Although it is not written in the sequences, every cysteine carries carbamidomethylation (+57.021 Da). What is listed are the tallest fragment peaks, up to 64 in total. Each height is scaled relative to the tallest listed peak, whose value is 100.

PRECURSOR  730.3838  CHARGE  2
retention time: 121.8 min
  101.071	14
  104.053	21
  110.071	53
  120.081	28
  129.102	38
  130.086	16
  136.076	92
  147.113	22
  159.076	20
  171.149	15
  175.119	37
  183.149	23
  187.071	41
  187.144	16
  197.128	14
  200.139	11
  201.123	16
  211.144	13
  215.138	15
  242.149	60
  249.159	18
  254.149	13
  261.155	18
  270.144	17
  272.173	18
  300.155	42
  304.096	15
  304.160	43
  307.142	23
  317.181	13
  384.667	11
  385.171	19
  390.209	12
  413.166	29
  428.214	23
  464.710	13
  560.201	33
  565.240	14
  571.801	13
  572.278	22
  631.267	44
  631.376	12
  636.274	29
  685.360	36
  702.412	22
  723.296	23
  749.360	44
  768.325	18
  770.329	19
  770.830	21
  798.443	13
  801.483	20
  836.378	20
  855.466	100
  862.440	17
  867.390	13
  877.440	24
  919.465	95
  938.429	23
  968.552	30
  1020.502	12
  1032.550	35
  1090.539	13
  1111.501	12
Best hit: GELQIGILAENM(+15.99)R
Match probability: 99%
Mods: oxidation on M12
Mass error: +2.0 ppm
Matched intensity: 39%
Precursor neutral mass: 1458.753 Da
Ion assignments:
175.12,y1 +R
565.24,y4 +ENM(+15.99)
636.27,y5 +A
749.36,y6 +L
862.44,y7 +I
919.47,y8 +G
1032.55,y9 +I
187.07,b2 +GE
300.16,b3 +L
428.21,b4 +Q
572.28,y5-64
685.36,y6-64
798.44,y7-64
855.47,y8-64
968.55,y9-64
571.80,y10-18(2+)
159.08,a2
101.07,immonium Q
104.05,immonium M

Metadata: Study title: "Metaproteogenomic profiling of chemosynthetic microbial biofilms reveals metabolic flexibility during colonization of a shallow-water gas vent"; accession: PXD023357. Conditions of this sample: organism: microbial mat metagenome (Epsilon- and Gammaproteobacteria); material: filamentous microbial biofilm; setting: shallow-water marine gas vent, about 3 m depth; extract: total protein, Laemmli buffer and urea, in-gel trypsin digest; method: label-free nanoLC-MS/MS, C18, Q Exactive HF, data-dependent acquisition. The enzyme used for digestion was trypsin.